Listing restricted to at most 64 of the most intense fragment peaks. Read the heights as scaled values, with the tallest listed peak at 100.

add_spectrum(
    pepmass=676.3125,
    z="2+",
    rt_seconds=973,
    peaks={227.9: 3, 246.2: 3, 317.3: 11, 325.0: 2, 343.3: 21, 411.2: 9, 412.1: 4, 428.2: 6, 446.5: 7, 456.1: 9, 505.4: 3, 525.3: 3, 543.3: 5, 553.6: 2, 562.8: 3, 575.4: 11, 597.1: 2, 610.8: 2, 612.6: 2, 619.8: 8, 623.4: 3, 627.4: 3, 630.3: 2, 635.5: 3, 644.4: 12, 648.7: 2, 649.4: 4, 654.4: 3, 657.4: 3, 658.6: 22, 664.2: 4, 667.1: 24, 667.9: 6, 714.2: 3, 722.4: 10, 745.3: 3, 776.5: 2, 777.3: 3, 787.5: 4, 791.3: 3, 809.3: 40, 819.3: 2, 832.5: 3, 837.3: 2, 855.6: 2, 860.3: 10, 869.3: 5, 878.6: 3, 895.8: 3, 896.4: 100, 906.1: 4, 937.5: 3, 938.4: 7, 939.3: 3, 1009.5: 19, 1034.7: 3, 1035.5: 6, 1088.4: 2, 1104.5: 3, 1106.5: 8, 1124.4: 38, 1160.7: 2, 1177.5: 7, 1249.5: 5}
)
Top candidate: INDLSSM[Oxidation]EEAAR (99%)
Chemical formula: C53H90N16O23S
Calculated mass: 1350.6085 Da
Matched intensity: 66%
Backbone bonds with an ion: 10 of 11
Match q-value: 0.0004
Protein match: Hydroxymethylpyrimidine/phosphomethylpyrimidine kinase (thiD, A0A136WHM2)
Taxon: Anaerotignum neopropionicum
Peaks accounted for: y2 246.2 | y3 317.3 | y5 575.4 | y6 722.4 | y7 809.3 | y8 896.4 | y9 1009.5 | y9^2 505.4 | y10 1124.4 | y10^2 562.8 | y11^2 619.8 | b3 343.3 | b4 456.1 | b5 543.3 | b6 630.3 | b7 777.3 | b9 1035.5 | b10 1106.5 | b11 1177.5 | y7-H2O 791.3 | b5-H2O 525.3 | b10-H2O 1088.4 | prec-H2O^2 667.1

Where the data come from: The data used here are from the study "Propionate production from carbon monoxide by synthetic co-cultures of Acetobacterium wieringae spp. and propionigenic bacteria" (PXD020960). Organisms in this study: Acetobacterium wieringae and Anaerotignum neopropionicum DSM 3847. Conditions of this sample: strain: Acetobacterium wieringae strain JM + Anaerotignum neopropionicum DSM 3847; material: cell pellet; treatment: carbon monoxide with 20 mM acetate; medium: basal medium with 1 mM formate, 0.1 g/L yeast extract, 20 mM acetate, CO/N2/CO2 (50:30:20) headspace; time: day 15; extract: SDS lysate, in-gel trypsin digest; fraction: gel slice 1. Digestion enzyme: trypsin. Fragmentation: CID; instrument: LTQ Orbitrap. The fragment scans are low resolution (about ±0.5 m/z).